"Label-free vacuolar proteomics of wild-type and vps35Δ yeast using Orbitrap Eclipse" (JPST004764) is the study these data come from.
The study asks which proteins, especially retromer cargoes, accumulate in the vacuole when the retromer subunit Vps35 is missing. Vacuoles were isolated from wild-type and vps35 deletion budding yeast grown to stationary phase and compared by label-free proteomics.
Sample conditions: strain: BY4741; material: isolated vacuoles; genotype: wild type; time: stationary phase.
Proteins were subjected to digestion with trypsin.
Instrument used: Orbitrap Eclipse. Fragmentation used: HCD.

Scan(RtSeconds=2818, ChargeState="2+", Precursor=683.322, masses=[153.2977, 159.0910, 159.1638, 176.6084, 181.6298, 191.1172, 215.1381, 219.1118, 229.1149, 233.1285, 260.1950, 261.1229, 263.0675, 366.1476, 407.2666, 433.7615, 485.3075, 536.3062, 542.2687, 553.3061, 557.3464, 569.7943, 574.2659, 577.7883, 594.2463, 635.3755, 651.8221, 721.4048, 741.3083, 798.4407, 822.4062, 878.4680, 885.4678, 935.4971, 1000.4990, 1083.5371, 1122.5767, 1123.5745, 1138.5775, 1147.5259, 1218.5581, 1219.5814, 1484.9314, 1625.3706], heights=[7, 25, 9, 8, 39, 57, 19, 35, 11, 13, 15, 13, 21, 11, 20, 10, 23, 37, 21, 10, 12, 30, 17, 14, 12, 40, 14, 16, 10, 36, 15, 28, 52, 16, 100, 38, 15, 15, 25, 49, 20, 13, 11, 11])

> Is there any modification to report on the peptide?
Yes. Present: oxidation on M3.

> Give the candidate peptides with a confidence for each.
FAM[+15.9949]DSYVEFIK 0.99

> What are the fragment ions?
a2	191.1172
b2	219.1118
y2	260.1950
internal M[+15.9949]D	263.0675
b3	366.1476
y3	407.2666
y4	536.3062
y9-CH4SO^2	542.2687
y9^2	574.2659
y5	635.3755
y6	798.4407
y7	885.4678
y8	1000.4990
y9-CH4SO	1083.5371
y9	1147.5259
y10	1218.5581

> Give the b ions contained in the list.
b2 and b3.

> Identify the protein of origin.
Aminopeptidase Y (APE3, P37302), residues 282 to 292.